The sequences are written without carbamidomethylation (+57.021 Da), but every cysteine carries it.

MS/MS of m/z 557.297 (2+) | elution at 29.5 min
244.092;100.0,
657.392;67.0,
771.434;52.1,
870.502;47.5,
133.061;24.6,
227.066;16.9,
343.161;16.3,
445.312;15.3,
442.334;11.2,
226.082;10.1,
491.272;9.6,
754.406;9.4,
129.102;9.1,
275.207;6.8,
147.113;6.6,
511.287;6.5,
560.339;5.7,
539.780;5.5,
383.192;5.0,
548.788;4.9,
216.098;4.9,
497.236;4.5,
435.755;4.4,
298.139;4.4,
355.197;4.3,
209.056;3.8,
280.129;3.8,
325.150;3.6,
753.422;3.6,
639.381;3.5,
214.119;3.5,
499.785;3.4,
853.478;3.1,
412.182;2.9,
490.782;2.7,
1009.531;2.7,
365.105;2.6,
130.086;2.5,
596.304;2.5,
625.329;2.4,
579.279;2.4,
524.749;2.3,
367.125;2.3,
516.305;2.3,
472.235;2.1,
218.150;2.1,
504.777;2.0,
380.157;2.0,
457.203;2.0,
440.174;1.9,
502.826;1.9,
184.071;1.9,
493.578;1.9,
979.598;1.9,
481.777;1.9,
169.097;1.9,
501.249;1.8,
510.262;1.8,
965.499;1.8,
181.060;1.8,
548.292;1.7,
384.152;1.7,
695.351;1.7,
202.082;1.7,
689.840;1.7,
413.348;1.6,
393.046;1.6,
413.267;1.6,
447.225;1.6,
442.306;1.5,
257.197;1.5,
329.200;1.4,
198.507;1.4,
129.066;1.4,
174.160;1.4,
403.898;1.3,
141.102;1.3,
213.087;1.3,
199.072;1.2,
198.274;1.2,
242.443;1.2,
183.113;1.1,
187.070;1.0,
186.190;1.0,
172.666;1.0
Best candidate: DQVNPDGLKK
Conf.: firm, 99%
Close rivals: nothing close
Modified residues: none
Formula: C47H80N14O17
Share of listed intensity explained: 76%
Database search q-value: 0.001
Source protein: Lipase 4 (LIP4, Q9P8W1)
Protein positions: 445-454
Species: Candida albicans
Observed mass: 1112.579 Da
Order not shown by the fragments: G7-L8
Assignments:
- y1-H2O, 129.10
- y1-NH3, 130.09
- y1, 147.11
- int. PD, 213.09
- int. VN, 214.12
- a2, 216.10
- b2-H2O, 226.08
- b2-NH3, 227.07
- b2, 244.09
- y2-H2O, 257.20
- y2, 275.21
- b3-H2O, 325.15
- y6 2+, 329.20
- b3, 343.16
- int. PDGL, 383.19
- int. NPDG, 384.15
- y8 2+, 435.76
- b4-NH3, 440.17
- y4, 445.31
- b4, 457.20
- y9-H2O 2+, 490.78
- y9-NH3 2+, 491.27
- y9 2+, 499.79
- int. PDGLK, 511.29
- p-H2O 2+, 548.29
- p-NH3 2+, 548.79
- y5, 560.34
- y6-H2O, 639.38
- y6, 657.39
- y7-H2O, 753.42
- y7-NH3, 754.41
- y7, 771.43
- y8-NH3, 853.48
- y8, 870.50

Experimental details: Sample: Candida albicans. Proteomic identification of proteins carried by extracellular vesicles isolated from 48-h biofilms of Candida albicans, used to study the vesicles' roles in caspofungin tolerance, biofilm detachment and proteolytic activity. The deposited run covers vesicles from strain SC5314. Sample conditions: strain: SC5314; material: biofilm-derived extracellular vesicles; medium: RPMI 1640 with HEPES; time: 48 h biofilm growth. Enzymatic digestion was performed using trypsin. The experiment used Q Exactive HF as its mass spectrometer.